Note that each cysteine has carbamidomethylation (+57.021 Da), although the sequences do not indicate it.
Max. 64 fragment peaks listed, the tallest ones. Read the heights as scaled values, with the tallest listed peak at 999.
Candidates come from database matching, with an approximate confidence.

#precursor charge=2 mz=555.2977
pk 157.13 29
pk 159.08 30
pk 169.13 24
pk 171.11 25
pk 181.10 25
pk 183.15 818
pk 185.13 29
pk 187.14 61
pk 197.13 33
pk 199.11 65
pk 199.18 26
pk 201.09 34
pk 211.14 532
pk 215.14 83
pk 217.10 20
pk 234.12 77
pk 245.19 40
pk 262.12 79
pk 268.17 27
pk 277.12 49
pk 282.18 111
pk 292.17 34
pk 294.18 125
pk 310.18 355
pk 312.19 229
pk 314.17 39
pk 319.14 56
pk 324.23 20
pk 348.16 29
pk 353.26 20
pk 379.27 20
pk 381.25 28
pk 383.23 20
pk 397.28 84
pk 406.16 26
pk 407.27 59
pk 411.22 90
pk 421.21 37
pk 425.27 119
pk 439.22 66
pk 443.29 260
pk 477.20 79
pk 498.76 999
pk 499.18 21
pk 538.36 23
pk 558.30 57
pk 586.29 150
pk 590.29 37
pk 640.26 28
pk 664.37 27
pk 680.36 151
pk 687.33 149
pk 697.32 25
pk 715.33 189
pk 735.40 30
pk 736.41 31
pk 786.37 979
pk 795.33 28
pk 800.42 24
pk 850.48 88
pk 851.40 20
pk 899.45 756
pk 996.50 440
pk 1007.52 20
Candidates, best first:
- IPLAEFEYK | 99%
Modified residues: none | Mass error: +0.3 ppm | Explained intensity: 73% | Bond coverage: 7 of 8 | Order not shown by the fragments: Y8-K9
Interpreted peaks:
pk 157.13 29 <LA-CO internal>
pk 159.08 30 <?>
pk 169.13 24 <?>
pk 171.11 25 <?>
pk 181.10 25 <?>
pk 183.15 818 <a2>
pk 185.13 29 <LA internal>
pk 187.14 61 <?>
pk 197.13 33 <?>
pk 199.11 65 <?>
pk 199.18 26 <?>
pk 201.09 34 <AE internal>
pk 211.14 532 <b2>
pk 215.14 83 <?>
pk 217.10 20 <?>
pk 234.12 77 <?>
pk 245.19 40 <?>
pk 262.12 79 <?>
pk 268.17 27 <?>
pk 277.12 49 <EF internal>
pk 282.18 111 <PLA internal>
pk 292.17 34 <y2-H2O>
pk 294.18 125 <?>
pk 310.18 355 <y2>
pk 312.19 229 <?>
pk 314.17 39 <LAE internal>
pk 319.14 56 <?>
pk 324.23 20 <b3>
pk 348.16 29 <AEF internal>
pk 353.26 20 <?>
pk 379.27 20 <?>
pk 381.25 28 <?>
pk 383.23 20 <?>
pk 397.28 84 <?>
pk 406.16 26 <EFE internal>
pk 407.27 59 <?>
pk 411.22 90 <PLAE internal>
pk 421.21 37 <y3-H2O>
pk 425.27 119 <?>
pk 439.22 66 <y3>
pk 443.29 260 <?>
pk 477.20 79 <AEFE internal>
pk 498.76 999 <y8(2+)>
pk 499.18 21 <?>
pk 538.36 23 <?>
pk 558.30 57 <?>
pk 586.29 150 <y4>
pk 590.29 37 <?>
pk 640.26 28 <?>
pk 664.37 27 <?>
pk 680.36 151 <?>
pk 687.33 149 <PLAEFE internal>
pk 697.32 25 <y5-H2O>
pk 715.33 189 <y5>
pk 735.40 30 <?>
pk 736.41 31 <?>
pk 786.37 979 <y6>
pk 795.33 28 <?>
pk 800.42 24 <b7>
pk 850.48 88 <?>
pk 851.40 20 <?>
pk 899.45 756 <y7>
pk 996.50 440 <y8>
pk 1007.52 20 <?>

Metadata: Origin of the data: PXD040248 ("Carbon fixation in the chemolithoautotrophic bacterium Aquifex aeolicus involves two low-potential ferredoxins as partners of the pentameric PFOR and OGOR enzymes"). Sample from Aquifex aeolicus. Sample details: strain: VF5; material: cells; medium: SME mineral medium with thiosulfate under H2/CO2; time: late exponential phase; extract: total protein extract (5% SDS), S-Trap digestion. The peptides come from proteins digested with trypsin. For these measurements the instrument was Q Exactive and fragmentation was done by HCD.